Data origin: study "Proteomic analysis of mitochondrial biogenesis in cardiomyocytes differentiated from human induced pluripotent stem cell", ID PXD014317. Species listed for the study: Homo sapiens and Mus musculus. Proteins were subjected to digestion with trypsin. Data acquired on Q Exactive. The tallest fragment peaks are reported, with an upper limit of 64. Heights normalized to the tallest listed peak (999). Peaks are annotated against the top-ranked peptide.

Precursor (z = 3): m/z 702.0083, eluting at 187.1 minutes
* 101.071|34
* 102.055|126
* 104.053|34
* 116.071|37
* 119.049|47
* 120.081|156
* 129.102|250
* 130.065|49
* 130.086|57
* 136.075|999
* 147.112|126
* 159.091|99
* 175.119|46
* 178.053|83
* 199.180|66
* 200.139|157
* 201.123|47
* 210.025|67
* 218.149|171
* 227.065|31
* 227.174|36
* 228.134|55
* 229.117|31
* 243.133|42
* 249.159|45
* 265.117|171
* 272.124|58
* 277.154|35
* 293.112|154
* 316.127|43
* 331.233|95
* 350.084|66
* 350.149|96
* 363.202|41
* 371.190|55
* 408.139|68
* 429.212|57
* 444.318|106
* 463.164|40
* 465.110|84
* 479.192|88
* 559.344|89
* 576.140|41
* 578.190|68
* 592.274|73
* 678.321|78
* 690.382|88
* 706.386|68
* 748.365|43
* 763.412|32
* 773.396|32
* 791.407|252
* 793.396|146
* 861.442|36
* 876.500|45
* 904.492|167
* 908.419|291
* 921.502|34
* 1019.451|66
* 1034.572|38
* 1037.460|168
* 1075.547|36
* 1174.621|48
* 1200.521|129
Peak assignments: 102.055 is immonium E | 104.053 is immonium M | 129.102 is y1-H2O | 130.086 is y1-NH3 | 136.075 is immonium Y | 147.112 is y1 | 159.091 is immonium W | 199.180 is LI-CO internal | 200.139 is b2 | 201.123 is y2-NH3 | 218.149 is y2 | 227.174 is LI internal | 229.117 is DL internal | 243.133 is EL internal | 249.159 is IY-CO internal | 265.117 is YE-CO internal | 277.154 is IY internal | 293.112 is YE internal | 316.127 is WE internal | 331.233 is y3 | 350.084 is DCM internal | 350.149 is YW internal | 363.202 is b3 | 408.139 is YED internal | 429.212 is WEL internal | 444.318 is y4 | 463.164 is CMDL internal | 465.110 is DCMD internal | 479.192 is YWE internal | 559.344 is y5 | 592.274 is YWEL internal | 678.321 is b5 | 690.382 is y6 | 763.412 is a6 | 773.396 is b6-H2O | 791.407 is b6 | 793.396 is y7 | 876.500 is a7 | 904.492 is b7 | 908.419 is y8 | 1019.451 is y9-H2O | 1037.460 is y9 | 1200.521 is y10
Candidates:
  AKYWELIYEDCMDLIAK 99%
Modified residues: none
Monoisotopic mass: 2103.0057 Da
Precursor mass error: -1.2 ppm
Backbone bonds with an ion: 14 of 16
Taxon: Mus musculus
Neutral mass: 2103.003 Da
Order taken from the database: A1-K2, W4-E5